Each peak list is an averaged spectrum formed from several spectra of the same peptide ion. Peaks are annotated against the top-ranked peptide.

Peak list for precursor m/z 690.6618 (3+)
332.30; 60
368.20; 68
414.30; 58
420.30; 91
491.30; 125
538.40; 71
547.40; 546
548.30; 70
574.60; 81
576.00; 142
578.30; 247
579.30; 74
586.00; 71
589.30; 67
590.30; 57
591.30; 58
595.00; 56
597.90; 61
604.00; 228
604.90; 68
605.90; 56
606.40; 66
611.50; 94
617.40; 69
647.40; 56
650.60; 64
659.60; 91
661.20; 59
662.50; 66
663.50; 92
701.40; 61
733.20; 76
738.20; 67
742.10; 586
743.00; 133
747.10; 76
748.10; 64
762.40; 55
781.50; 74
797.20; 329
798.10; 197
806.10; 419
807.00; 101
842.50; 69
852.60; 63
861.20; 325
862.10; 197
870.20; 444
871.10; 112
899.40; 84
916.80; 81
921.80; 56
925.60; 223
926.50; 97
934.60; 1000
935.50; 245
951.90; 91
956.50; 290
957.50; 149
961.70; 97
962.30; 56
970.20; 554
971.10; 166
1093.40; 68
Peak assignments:
420.30	y4
491.30	y5 +A
578.30	y6 +S
842.50	y8 +YT
899.40	y9 +G
956.50	y10 +G
1093.40	y11 +H
547.40	y11^2+
604.00	y12^2+ +I
742.10	y14^2+ +LY
806.10	y15^2+ +Q
870.20	y16^2+ +Q
934.60	y17^2+ +E
970.20	y18^2+ +A
332.30	b3 +MAE
701.40	b6 +QQL
747.10	b13^2+
861.20	y16-18^2+
925.60	y17-18^2+
579.30	y6 iso1
957.50	y10 iso1
Peptide call: MAEQQLYIHGGYTSATSGR (high)
Modified residues: none; Formula: C88H136N26O30S; Calculated mass: 2068.9636 Da; Share of listed intensity explained: 59%; Backbone bonds with an ion: 14 of 18; Order taken from the database: Y12-T13, T16-R19

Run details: Source species: Escherichia coli. Method used for fragmentation: CID. Fragment masses are of low resolution, good to about 0.5 m/z.